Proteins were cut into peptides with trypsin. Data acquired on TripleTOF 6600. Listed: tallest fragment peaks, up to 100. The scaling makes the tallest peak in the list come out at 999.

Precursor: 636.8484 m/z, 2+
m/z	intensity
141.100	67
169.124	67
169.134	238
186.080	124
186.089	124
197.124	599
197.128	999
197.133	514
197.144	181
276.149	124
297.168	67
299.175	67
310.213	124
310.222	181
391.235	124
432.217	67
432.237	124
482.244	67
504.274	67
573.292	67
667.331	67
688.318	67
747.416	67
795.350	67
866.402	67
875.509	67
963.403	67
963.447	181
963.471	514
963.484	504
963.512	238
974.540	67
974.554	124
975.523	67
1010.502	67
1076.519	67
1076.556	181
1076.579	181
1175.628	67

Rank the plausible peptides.
PVIPAQYLDEK (secure)

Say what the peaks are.
  276.149 y2
  504.274 y4
  667.331 y5
  866.402 y7
  963.484 y8
  482.244 y8²⁺
  1076.556 y9
  1175.628 y10
  197.128 b2
  310.213 b3
  169.134 a2

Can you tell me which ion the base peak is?
Assignment for m/z 197.128: b2, i.e. the first 2 residues (PV), charge 1+.

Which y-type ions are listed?
y2, y4, y5, y7, y8, y9 and y10.

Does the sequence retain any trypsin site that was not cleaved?
No site was missed.

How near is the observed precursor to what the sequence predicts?
We calculate m/z 636.8454, so the error is +4.8 ppm.